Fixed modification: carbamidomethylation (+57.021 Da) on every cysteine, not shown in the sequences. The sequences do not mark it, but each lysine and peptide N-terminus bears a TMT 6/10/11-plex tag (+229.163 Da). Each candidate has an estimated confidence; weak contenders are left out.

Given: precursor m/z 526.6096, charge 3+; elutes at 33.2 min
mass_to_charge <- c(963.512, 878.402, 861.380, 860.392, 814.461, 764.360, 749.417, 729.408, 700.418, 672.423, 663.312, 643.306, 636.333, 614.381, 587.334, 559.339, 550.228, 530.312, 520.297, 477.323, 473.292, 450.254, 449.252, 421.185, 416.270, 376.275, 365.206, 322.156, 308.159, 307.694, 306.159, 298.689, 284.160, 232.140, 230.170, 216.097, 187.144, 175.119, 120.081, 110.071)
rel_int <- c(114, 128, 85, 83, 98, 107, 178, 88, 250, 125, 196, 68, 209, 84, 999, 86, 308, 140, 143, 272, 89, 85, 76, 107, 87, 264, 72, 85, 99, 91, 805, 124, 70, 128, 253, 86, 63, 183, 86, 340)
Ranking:
- SVGGGINTLEDMR [99%]
Calculated monoisotopic mass: 1576.8082 Da
Error: -0.8 ppm
Backbone bonds with an ion: 11 of 12
Protein match: Imidazole glycerol phosphate synthase subunit HisF (hisF, A0ABX6NIH8)
Species: Oceanidesulfovibrio marinus
Residues the ladder does not order: S1-V2
Labelled peaks: 587.334 b5+; 306.159 y2+; 550.228 y4+; 230.170 intact tag; 700.418 b6+; 663.312 y5+; 175.119 y1+; 530.312 b4+; 878.402 y7+; 672.423 a6+; 421.185 y3+; 764.360 y6+; 814.461 b7+; 473.292 b3+; 416.270 b2+; 559.339 a5+; 216.097 internal NT; 861.380 y7-NH3+; 860.392 y7-H2O+

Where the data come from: The origin of the sample is Oceanidesulfovibrio marinus. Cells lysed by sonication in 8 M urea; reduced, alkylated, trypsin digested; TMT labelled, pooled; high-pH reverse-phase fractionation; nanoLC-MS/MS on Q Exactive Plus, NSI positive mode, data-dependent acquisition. Enzyme used for proteolysis: trypsin. Acquisition: HCD on Q Exactive Plus.